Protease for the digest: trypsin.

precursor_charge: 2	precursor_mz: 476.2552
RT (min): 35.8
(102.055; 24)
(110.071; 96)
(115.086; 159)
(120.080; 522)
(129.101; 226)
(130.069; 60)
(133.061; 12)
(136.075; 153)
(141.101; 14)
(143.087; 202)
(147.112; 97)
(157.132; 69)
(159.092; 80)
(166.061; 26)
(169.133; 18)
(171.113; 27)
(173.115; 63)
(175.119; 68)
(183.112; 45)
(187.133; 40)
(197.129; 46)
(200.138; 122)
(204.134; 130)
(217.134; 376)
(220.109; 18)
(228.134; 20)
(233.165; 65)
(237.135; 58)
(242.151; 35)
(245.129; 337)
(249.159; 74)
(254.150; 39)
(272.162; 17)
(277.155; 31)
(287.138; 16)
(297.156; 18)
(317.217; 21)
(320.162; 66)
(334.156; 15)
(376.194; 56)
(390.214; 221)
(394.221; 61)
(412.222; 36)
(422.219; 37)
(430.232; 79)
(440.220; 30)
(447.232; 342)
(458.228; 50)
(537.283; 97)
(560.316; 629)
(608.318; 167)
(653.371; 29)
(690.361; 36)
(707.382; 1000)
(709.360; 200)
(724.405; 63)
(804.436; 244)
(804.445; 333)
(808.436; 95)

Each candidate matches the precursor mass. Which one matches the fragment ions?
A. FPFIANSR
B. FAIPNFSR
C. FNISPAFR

Best fit: A
A count of matched b and y ions gives 8 for A, 3 for B and 2 for C.

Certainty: 99%
Annotated peaks:
m/z 175.119: y1
m/z 376.194: y3
m/z 447.232: y4
m/z 560.316: y5
m/z 707.382: y6
m/z 804.436: y7
m/z 245.129: b2
m/z 690.361: b6
m/z 217.134: a2
m/z 120.080: imm(F)